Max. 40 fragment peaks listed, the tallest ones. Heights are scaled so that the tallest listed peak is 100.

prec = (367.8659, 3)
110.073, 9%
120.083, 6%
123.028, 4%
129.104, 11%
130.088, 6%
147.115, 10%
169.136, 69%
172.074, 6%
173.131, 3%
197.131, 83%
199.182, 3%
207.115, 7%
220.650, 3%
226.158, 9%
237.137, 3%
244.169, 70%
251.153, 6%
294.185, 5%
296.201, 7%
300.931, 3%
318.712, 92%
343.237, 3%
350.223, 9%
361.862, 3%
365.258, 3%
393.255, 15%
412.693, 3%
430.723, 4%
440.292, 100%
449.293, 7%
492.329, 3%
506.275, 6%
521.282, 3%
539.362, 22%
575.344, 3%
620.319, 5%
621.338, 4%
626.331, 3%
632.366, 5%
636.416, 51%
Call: QISFDHNLK, probability 90%
Chemical formula: C49H76N14O15
Monoisotopic mass: 1100.5615 Da
Backbone bonds with an ion: 3 of 8
Order taken from the database: Q1-I2, S3-F4, D5-L8
Fragment matches: {"imm. H": 110.07, "imm. F": 120.08, "y(1)-H2O": 129.10, "y(1)-NH3": 130.09, "y(1)": 147.12, "p-H2O³⁺": 361.86, "b(7)-H2O²⁺": 412.69, "y(7)²⁺": 430.72, "y(5)": 626.33}

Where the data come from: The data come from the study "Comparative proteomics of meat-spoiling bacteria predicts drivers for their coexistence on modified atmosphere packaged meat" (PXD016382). Sample conditions: material: bacterial cells; medium: meat simulation medium; time: exponential growth phase. The digestion used trypsin. Note that the data were acquired on Q Exactive HF-X with HCD fragmentation.